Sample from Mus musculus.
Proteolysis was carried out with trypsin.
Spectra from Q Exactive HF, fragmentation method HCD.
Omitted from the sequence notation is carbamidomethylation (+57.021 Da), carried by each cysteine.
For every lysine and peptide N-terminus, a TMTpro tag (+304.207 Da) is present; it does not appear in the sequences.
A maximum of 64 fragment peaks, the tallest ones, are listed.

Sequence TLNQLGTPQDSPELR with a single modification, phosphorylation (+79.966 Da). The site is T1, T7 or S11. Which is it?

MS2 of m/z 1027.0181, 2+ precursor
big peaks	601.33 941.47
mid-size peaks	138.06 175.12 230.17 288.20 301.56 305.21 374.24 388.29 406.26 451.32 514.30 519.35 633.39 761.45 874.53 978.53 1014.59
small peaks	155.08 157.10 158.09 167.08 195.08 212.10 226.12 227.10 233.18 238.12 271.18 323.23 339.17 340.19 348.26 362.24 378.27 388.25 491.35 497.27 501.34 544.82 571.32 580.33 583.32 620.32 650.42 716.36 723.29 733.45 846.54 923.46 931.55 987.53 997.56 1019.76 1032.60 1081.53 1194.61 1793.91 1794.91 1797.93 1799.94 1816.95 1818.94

It sits on T7: TLNQLGT[+79.9663]PQDSPELR. What is seen for y5 at 601.33, y6 at 716.36 and y8 at 941.47 fits T7 and does not fit S11. Supporting ion data: b1 at 406.26, b3 at 633.39 and b4 at 761.45. Fit: T7, not T1.

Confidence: confident
Fragment ions: 158.09 y1-NH3, 175.12 y1, 226.12 int PQ, 227.10 int PE, 271.18 y2-NH3, 288.20 y2, 305.21 intact tag, 340.19 int PEL, 378.27 a1, 406.26 b1, 491.35 a2, 497.27 y4-NH3, 501.34 b2-H2O, 514.30 y4, 519.35 b2, 583.32 y5-H2O, 601.33 y5, 633.39 b3, 716.36 y6, 733.45 a4, 761.45 b4, 846.54 a5, 874.53 b5, 923.46 y8-H2O, 931.55 b6, 941.47 y8, 1014.59 b7-H3PO4, 1081.53 y10-H3PO4, 1194.61 y11-H3PO4